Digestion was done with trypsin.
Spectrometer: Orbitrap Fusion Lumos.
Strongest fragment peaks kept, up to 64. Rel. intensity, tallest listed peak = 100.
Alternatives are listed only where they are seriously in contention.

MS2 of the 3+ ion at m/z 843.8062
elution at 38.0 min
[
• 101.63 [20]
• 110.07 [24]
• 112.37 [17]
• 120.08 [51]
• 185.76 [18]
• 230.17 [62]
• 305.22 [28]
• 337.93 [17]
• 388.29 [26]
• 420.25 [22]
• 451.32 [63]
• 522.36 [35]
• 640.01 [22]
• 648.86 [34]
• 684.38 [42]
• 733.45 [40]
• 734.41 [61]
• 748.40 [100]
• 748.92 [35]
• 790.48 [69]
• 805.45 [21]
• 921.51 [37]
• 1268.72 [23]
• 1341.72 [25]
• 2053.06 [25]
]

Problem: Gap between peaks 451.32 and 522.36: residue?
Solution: The difference is 71.04, which corresponds to alanine (A), residue mass 71.04.

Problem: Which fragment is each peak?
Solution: {"y(1)": 451.32, "y(2)": 522.36, "y(4)": 733.45, "y(5)": 790.48, "y(6)": 921.51, "b(1)": 420.25, "b(5)++": 648.86, "b(6)++": 684.38, "b(7)++": 748.40, "tag ion": 305.22}

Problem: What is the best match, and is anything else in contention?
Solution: [TMTpro]-DK[TMTpro]WEEAQLMGPNAK[TMTpro]
Confidence in the match: 99%

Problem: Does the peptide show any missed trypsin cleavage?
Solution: 1 (after K2).

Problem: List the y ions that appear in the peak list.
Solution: y1, y2, y4, y5 and y6.

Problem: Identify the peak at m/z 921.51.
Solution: m/z 921.51 is assigned as y(6), that is, the last 6 residues (MGPNAK), charge 1+.